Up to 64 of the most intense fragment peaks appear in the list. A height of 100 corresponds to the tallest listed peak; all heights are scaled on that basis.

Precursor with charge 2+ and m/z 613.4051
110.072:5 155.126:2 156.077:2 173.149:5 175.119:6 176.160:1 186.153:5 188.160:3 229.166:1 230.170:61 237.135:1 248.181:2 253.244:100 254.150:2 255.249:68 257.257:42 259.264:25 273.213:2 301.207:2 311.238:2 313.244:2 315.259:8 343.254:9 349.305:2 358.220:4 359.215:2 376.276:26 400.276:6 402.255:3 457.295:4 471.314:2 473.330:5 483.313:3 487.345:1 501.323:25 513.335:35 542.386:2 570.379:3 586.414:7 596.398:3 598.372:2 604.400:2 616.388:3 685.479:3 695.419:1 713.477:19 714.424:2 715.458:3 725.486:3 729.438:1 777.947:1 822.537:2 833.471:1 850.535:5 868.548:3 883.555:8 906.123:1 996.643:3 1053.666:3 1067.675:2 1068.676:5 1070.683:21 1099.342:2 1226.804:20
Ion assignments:
imm. H 110.07
intact tag 230.17
a1 315.26
b1 343.25
y1 376.28
b2 400.28
a3 473.33
b3-H2O 483.31
b3 501.32
y2 513.34
b4-H2O 596.40
precursor-H2O 2+ 604.40
a5 685.48
b5 713.48
y4 725.49
a6 822.54
b6 850.54
y6 883.56
ID: (+229.16)-LGTIVHK(+229.16) (confidence 95%)
PTMs: a TMT 6/10/11-plex tag on the N-terminus and a TMT 6/10/11-plex tag on K7
Chemical formula: C51[13C]8H102N12[15N]2O13
Monoisotopic mass: 1224.7960 Da
Intensity explained: 37%
Bonds covered: 5 of 6
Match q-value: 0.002
Stretches of unproven order: I4-V5

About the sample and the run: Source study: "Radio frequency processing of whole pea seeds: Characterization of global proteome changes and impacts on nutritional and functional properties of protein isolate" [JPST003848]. The sample was obtained from Lathyrus oleraceus subsp. oleraceus. Sample conditions: material: seed protein isolate. Proteolysis: trypsin. Instrument | Q Exactive.